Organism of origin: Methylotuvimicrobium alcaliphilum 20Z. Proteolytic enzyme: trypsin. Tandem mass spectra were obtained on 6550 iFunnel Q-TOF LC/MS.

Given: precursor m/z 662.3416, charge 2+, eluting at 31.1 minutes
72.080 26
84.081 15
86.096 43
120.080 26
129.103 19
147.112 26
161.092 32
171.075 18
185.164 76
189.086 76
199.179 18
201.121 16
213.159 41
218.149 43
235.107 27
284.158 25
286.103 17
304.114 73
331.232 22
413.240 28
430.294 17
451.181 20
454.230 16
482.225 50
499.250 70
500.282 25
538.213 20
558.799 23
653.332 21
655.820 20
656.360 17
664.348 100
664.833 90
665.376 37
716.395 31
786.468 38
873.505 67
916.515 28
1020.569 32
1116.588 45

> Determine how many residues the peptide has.
Length: 13 residues.

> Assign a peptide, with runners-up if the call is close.
STDFSN[Deamidated]GLAVIAK (prob. 0.90)

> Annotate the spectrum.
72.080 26 immonium V
84.081 15 immonium K-NH3
86.096 43 immonium L/I
120.080 26 immonium F
129.103 19 y(1)-H2O
147.112 26 y(1)
161.092 32 a(2)
171.075 18 b(2)-H2O
185.164 76 int VI-CO
189.086 76 b(2)
199.179 18 ?
201.121 16 y(2)-NH3
213.159 41 int VI
218.149 43 y(2)
235.107 27 int FS
284.158 25 ?
286.103 17 b(3)-H2O
304.114 73 b(3)
331.232 22 y(3)
413.240 28 ?
430.294 17 ?
451.181 20 b(4)
454.230 16 ?
482.225 50 ?
499.250 70 ?
500.282 25 ?
538.213 20 b(5)
558.799 23 ?
653.332 21 parent-H2O^2
655.820 20 ?
656.360 17 ?
664.348 100 ?
664.833 90 ?
665.376 37 ?
716.395 31 ?
786.468 38 y(8)
873.505 67 y(9)
916.515 28 ?
1020.569 32 y(10)
1116.588 45 ?